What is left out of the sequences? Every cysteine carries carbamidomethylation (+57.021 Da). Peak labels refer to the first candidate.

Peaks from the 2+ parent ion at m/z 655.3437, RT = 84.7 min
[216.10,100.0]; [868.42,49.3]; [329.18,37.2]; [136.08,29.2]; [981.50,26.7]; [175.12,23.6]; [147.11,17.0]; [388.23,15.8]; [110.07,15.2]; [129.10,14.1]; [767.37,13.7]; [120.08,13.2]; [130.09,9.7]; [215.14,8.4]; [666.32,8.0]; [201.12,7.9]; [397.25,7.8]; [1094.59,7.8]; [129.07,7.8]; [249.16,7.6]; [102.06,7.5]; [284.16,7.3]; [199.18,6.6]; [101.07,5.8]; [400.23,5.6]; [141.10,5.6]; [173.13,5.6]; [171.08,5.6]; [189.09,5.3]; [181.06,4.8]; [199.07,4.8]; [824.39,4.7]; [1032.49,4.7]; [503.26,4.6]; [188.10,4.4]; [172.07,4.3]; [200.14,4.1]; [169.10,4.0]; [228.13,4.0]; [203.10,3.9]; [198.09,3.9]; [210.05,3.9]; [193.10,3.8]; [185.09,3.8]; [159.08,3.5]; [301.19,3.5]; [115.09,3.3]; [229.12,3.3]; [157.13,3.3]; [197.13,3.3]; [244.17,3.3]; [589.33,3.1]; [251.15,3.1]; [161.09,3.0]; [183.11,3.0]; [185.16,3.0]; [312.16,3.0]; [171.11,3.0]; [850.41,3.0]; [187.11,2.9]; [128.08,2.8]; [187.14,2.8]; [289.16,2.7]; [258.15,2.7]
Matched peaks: 136.08 imm(Y) | 175.12 y1 | 185.09 internal TT-H2O | 187.14 internal IT-CO | 188.10 a2 | 197.13 internal IT-H2O | 198.09 b2-H2O | 199.07 b2-NH3 | 200.14 internal NL-CO | 203.10 internal TT | 215.14 internal IT | 216.10 b2 | 228.13 internal NL | 289.16 y2 | 301.19 a3 | 312.16 b3-NH3 | 329.18 b3 | 388.23 y3 | 503.26 y4 | 666.32 y5 | 767.37 y6 | 850.41 y7-H2O | 868.42 y7 | 981.50 y8 | 1094.59 y9
Matches:
1) TNLITTYDVNR: 99%
Modified residues: none | Formula: C56H92N16O20 | Calculated monoisotopic mass: 1308.6674 Da | Intensity explained: 62% | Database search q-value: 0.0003 | Protein: CUB-like domain-containing protein (C29F3.7, O17616) | Species: Caenorhabditis elegans | Neutral mass: 1308.673 Da | Residues the ladder does not order: T1-N2

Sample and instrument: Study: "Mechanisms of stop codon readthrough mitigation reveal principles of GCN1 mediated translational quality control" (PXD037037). Organisms in this study: Caenorhabditis elegans and Homo sapiens. Digestion was done with trypsin. Spectra were recorded on Q Exactive HF using HCD fragmentation.